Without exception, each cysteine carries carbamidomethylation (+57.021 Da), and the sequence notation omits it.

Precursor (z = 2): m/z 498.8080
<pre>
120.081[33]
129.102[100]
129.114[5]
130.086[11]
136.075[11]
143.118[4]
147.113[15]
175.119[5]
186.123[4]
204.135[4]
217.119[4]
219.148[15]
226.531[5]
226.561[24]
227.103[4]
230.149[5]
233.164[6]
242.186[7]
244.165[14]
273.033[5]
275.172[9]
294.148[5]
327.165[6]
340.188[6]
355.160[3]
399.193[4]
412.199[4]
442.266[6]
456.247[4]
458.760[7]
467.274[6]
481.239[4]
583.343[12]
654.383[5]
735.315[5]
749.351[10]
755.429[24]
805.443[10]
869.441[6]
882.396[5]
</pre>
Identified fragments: {"147.11": "y1 +K", "244.17": "y2 +P", "583.34": "y5 +PEL", "654.38": "y6 +A", "755.43": "y7 +T", "442.27": "y8(2+) +K", "242.19": "b2 +LK", "129.10": "y1-H2O", "130.09": "y1-NH3", "340.19": "PEL internal"}
Suggested sequence: LKTAPELPK (very strong)
Modifications: none
Chemical formula: C46H81N11O13
Theoretical neutral mass: 995.6015 Da
Mass error: -0.1 ppm
Explained intensity: 47%
Bond coverage: 6 of 8
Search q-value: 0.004
From protein: EDD domain protein, DegV family (Ferpe_0426, H9UAM3)
Residues whose order the peaks leave open: P5-L7

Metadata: The sample originates from Fervidobacterium pennivorans DSM 9078. Sample conditions: strain: DSM 9078; genome: CP003260. Digested with trypsin. Mass spectrometer: Orbitrap Exploris 480.